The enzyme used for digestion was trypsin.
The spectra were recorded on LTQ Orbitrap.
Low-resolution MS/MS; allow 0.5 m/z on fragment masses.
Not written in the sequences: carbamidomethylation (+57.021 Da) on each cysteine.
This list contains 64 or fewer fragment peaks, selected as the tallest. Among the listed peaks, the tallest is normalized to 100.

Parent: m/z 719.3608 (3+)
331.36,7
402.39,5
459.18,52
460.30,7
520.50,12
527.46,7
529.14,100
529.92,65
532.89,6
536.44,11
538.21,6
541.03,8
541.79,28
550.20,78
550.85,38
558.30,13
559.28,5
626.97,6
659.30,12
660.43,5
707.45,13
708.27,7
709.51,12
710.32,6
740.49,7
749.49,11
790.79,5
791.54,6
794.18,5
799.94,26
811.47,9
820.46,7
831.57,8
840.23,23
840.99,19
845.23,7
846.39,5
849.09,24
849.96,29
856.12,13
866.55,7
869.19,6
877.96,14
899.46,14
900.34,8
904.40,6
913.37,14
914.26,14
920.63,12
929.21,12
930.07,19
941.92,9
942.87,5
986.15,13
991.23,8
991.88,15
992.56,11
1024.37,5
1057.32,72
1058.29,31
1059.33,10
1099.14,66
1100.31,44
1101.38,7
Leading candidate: ANLFASWHATPDWTVGAGVR
Conf.: very high, 99%
Close rivals: n/a
Mods: none; Molecular formula: C99H142N28O27; Bond coverage: 13 of 19; Neutral mass: 2155.061 Da; Residues the ladder does not order: A1-N2, S6-T10, P11-D12
Explained peaks:
331.36,7 "n/a"
402.39,5 "n/a"
459.18,52 "y5"
460.30,7 "y5 iso1"
520.50,12 "n/a"
527.46,7 "n/a"
529.14,100 "y10++"
529.92,65 "n/a"
532.89,6 "n/a"
536.44,11 "n/a"
538.21,6 "n/a"
541.03,8 "n/a"
541.79,28 "n/a"
550.20,78 "b10++"
550.85,38 "n/a"
558.30,13 "y6"
559.28,5 "y6 iso1"
626.97,6 "n/a"
659.30,12 "y7"
660.43,5 "y7 iso1"
707.45,13 "n/a"
708.27,7 "n/a"
709.51,12 "n/a"
710.32,6 "n/a"
740.49,7 "n/a"
749.49,11 "b13++"
790.79,5 "b14-H2O++"
791.54,6 "n/a"
794.18,5 "n/a"
799.94,26 "b14++"
811.47,9 "y15-H2O++"
820.46,7 "y15++"
831.57,8 "n/a"
840.23,23 "b15-H2O++"
840.99,19 "n/a"
845.23,7 "y8"
846.39,5 "n/a"
849.09,24 "b15++"
849.96,29 "n/a"
856.12,13 "y16++"
866.55,7 "n/a"
869.19,6 "n/a"
877.96,14 "b16++"
899.46,14 "n/a"
900.34,8 "n/a"
904.40,6 "n/a"
913.37,14 "b17++"
914.26,14 "n/a"
920.63,12 "n/a"
929.21,12 "y17++"
930.07,19 "n/a"
941.92,9 "b18++"
942.87,5 "n/a"
986.15,13 "y18++"
991.23,8 "n/a"
991.88,15 "b19++"
992.56,11 "n/a"
1024.37,5 "n/a"
1057.32,72 "y10"
1058.29,31 "y10 iso1"
1059.33,10 "n/a"
1099.14,66 "n/a"
1100.31,44 "n/a"
1101.38,7 "n/a"